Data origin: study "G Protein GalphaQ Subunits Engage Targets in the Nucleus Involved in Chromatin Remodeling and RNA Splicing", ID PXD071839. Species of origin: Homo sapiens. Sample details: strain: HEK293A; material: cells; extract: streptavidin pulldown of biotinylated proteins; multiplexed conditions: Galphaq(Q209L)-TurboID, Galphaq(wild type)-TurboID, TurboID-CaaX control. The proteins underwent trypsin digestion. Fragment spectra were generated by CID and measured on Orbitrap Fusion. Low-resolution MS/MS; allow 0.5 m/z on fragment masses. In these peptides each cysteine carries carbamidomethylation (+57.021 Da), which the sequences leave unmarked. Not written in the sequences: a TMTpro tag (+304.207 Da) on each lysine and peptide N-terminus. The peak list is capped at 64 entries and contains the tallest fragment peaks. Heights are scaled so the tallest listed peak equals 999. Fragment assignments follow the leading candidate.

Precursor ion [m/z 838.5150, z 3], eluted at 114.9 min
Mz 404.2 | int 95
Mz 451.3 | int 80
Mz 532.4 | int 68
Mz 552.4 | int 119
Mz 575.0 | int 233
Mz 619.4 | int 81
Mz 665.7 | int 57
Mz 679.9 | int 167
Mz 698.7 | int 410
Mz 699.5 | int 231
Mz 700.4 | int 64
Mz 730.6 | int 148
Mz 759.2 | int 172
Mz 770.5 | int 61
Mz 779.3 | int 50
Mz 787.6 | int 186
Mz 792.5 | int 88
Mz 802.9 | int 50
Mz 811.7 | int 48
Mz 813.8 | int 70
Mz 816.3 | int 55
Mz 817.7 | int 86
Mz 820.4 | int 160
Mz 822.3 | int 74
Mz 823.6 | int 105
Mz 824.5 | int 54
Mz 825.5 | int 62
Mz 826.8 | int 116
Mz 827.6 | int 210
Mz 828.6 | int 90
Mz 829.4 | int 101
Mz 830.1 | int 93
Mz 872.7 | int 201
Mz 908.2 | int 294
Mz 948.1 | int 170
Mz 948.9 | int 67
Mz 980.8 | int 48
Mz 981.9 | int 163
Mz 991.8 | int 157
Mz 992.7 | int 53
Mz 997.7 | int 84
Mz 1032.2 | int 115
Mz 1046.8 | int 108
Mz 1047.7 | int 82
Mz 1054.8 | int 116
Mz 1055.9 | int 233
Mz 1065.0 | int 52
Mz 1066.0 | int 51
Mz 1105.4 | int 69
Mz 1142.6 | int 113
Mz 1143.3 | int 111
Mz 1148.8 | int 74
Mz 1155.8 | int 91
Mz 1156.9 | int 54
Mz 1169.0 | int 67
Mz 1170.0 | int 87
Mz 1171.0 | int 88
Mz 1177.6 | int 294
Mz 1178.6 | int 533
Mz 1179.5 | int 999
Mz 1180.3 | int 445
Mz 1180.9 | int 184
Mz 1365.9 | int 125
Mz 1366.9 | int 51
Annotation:
- 451.3: y1
- 552.4: y2
- 770.5: y4
- 827.6: y5
- 997.7: y7
- 1054.8: y8
- 1155.8: y9
- 1365.9: y11
- 948.1: y13++
- 991.8: y14++
- 1055.9: y15++
- 404.2: b1
- 532.4: b2
- 619.4: b3
- 1148.8: b5
- 575.0: b5++
- 679.9: b7++
- 730.6: b8++
- 759.2: b9++
- 787.6: b10++
- 872.7: b12++
- 908.2: b13++
- 981.9: b14++
- 1032.2: b15++
- 1046.8: y15-H2O++
- 828.6: y5 isotope
- 1156.9: y9 isotope
- 1366.9: y11 isotope
Likeliest peptide: VQSPKPITGGLGAFTK
Reliability: 0.99
Other candidates: none
Modifications: only the fixed ones; Calculated mass: 2512.5199 Da; Share of listed intensity explained: 41%; From protein: YEATS domain-containing protein 2 (YEATS2, Q9ULM3); Residues: 573-588; Neutral mass: 2512.523 Da